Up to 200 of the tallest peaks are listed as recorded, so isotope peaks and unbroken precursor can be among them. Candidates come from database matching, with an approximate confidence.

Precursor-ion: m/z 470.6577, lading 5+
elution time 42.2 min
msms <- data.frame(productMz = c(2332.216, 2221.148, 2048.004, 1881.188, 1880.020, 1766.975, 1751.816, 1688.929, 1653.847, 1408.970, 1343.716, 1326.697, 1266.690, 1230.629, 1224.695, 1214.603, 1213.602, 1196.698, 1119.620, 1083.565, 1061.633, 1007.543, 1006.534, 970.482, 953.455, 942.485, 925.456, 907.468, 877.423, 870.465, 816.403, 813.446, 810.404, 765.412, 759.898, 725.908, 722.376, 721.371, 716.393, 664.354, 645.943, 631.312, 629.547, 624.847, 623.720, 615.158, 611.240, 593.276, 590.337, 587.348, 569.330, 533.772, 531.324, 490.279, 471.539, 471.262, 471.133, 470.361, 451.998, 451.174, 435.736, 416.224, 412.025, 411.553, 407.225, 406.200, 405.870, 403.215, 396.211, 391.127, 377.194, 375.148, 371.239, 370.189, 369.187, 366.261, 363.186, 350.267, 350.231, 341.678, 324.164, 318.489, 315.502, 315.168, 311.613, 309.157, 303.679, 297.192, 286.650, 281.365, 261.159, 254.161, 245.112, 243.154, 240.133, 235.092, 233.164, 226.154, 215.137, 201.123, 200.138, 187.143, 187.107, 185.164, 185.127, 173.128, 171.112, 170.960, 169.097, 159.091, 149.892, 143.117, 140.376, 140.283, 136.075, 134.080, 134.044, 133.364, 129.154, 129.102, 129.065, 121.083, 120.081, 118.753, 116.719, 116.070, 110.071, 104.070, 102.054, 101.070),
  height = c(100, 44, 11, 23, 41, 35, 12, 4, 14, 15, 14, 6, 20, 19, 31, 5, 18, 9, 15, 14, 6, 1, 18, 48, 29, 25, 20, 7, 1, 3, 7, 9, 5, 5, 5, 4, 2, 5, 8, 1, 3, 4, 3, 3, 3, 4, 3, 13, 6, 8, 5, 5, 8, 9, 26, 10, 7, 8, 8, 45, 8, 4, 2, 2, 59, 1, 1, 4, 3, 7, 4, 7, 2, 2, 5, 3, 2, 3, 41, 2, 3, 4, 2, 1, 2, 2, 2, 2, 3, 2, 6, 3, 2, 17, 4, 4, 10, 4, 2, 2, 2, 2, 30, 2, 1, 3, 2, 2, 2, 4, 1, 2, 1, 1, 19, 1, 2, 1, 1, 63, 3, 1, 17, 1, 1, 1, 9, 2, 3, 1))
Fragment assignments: Imm-Q at 101.070 | Imm-E at 102.054 | Imm-H at 110.071 | Imm-F at 120.081 | Imm-F+i at 121.083 | y1 at 134.044 | y2 at 235.092 | b5^2 at 315.168 | b8^3 at 324.164 | y3 at 363.186 | b9-17^2 at 533.772 | y5 at 593.276 | y11-18^2 at 624.847 | y6 at 721.371 | y6+i at 722.376 | b13^2 at 765.412 | b7-17 at 816.403 | y8 at 907.468 | a8 at 942.485 | b8-17 at 953.455 | b8 at 970.482 | y9 at 1006.534 | y9+i at 1007.543 | b9 at 1083.565 | y10 at 1119.620 | b10-17 at 1213.602 | b10-17+i at 1214.603 | b10 at 1230.629 | y11 at 1266.690 | b11-17 at 1326.697 | b11 at 1343.716 | y19 at 2221.148
Suggested sequence: KTQRDGFHIFIVSVKTEKTD (near certain)
Monoisotopic mass: 2348.2488 Da
Mass error: +1.4 ppm
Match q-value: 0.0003
Observed mass: 2348.252 Da
Residues whose order the peaks leave open: T2-D5, G6-H8, T16-E17

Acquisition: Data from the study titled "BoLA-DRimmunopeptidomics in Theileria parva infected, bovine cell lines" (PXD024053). Species sampled: Bos taurus. Peptides analyzed as is, no protease digest.